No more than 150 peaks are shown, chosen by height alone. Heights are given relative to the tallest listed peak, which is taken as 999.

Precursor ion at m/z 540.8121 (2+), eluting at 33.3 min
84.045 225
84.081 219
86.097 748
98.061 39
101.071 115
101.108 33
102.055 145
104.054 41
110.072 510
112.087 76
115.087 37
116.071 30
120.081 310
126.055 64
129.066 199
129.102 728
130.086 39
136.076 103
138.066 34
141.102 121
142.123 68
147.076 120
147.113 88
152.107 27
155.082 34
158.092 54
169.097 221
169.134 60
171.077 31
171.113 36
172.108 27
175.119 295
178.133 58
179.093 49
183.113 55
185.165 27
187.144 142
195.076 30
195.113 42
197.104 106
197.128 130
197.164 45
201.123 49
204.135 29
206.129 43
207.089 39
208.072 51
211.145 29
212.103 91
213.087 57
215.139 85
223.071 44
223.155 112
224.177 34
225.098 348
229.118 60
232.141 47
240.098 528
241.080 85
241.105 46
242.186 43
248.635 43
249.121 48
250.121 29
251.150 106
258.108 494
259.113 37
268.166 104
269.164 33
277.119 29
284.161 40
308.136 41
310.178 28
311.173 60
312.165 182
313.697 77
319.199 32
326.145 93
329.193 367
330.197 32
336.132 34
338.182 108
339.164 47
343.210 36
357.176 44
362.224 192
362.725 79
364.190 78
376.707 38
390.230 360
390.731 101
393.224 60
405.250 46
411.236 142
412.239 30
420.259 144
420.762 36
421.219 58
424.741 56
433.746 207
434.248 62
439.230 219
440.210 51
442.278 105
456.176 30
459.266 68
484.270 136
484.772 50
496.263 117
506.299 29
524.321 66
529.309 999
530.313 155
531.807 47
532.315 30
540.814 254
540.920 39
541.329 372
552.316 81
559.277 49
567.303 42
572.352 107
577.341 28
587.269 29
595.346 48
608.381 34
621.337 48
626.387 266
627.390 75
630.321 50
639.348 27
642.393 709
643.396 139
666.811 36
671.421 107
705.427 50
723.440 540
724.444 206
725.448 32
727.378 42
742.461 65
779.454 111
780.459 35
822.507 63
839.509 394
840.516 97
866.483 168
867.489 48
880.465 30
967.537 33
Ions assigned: 86.10 [L/I immonium], 110.07 [H immonium], 112.09 [R-17 immonium], 158.09 [y1-17], 175.12 [y1], 187.14 [a2], 197.13 [b2-18], 215.14 [b2], 232.14 [y2], 268.17 [internal-IPG], 284.16 [b3-18], 308.14 [internal-TSH-18], 311.17 [b6-18(2+)], 312.17 [y3-17], 326.15 [internal-TSH], 329.19 [y3], 330.20 [y3 M+1], 338.18 [internal-SHI], 390.23 [y7(2+)], 390.73 [y7(2+) M+1], 411.24 [a4], 412.24 [a4 M+1], 421.22 [b4-18], 424.74 [y8-18(2+)], 433.75 [y8(2+)], 434.25 [y8(2+) M+1], 439.23 [b4], 442.28 [y4], 484.27 [y9(2+)], 484.77 [y9(2+) M+1], 524.32 [a5], 529.31 [y5], 530.31 [y5 M+1], 531.81 [precursor-18(2+)], 540.81 [precursor(2+)], 552.32 [b5], 621.34 [b6-18], 639.35 [b6], 642.39 [y6], 643.40 [y6 M+1], 779.45 [y7], 780.46 [y7 M+1], 866.48 [y8], 867.49 [y8 M+1], 967.54 [y9]
Plausible peptides:
* LTSHISIPGR	0.99
Formula: C47H81N15O14
Theoretical neutral mass: 1079.6087 Da
Mass error: +0.8 ppm
Share of listed intensity explained: 43%
Bond coverage: 9 of 9
From protein: Ribonuclease, Rne/Rng family (MXAN_5640, Q1D0P4)
Protein positions: 385-394
Protein's organism: Myxococcus xanthus
Looks chimeric with: EQVPPPLTAK/2 at m/z 540.31, with 147.11 [y1], 258.11 [b2], 319.20 [y3], 357.18 [b3], 626.39 [y6], 723.44 [y7], 822.51 [y8]

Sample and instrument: In terms of species, the sample is from Myxococcus xanthus DK 1622. Conditions of this sample: strain: DK1622 derivative. Cleavage enzyme: trypsin. The experiment used Q Exactive as its mass spectrometer.